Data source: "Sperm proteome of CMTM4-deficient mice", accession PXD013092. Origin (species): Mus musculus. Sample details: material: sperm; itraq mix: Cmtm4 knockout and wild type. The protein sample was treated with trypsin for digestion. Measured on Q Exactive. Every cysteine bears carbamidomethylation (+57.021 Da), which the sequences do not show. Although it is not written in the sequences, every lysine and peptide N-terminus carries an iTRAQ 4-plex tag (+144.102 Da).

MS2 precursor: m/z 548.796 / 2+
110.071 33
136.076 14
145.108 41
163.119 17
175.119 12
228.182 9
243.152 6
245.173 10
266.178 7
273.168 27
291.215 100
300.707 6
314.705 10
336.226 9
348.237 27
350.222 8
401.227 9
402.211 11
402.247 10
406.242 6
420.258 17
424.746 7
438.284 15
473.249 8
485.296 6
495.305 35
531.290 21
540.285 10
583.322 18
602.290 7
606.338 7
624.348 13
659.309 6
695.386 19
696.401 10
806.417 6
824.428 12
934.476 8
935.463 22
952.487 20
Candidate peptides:
1. QEAEGFK: confident
Modifications: only the fixed ones; Calculated mass: 1095.5804 Da; Explained intensity: 51%; Backbone bonds with an ion: 6 of 6; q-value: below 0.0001; From protein: Testis-expressed protein 44 (Tex44, Q9DA60); Position in protein: 334-340; Neutral mass: 1095.577 Da
Annotated peaks:
110.071 33 unknown
136.076 14 unknown
145.108 41 cleaved tag
163.119 17 unknown
175.119 12 unknown
228.182 9 unknown
243.152 6 unknown
245.173 10 a(1)
266.178 7 unknown
273.168 27 b(1)
291.215 100 y(1)
300.707 6 unknown
314.705 10 unknown
336.226 9 unknown
348.237 27 unknown
350.222 8 unknown
401.227 9 unknown
402.211 11 b(2)
402.247 10 unknown
406.242 6 unknown
420.258 17 unknown
424.746 7 unknown
438.284 15 y(2)
473.249 8 b(3)
485.296 6 unknown
495.305 35 y(3)
531.290 21 unknown
540.285 10 parent-17^2
583.322 18 unknown
602.290 7 b(4)
606.338 7 y(4)-18
624.348 13 y(4)
659.309 6 b(5)
695.386 19 y(5)
696.401 10 unknown
806.417 6 y(6)-18
824.428 12 y(6)
934.476 8 unknown
935.463 22 unknown
952.487 20 unknown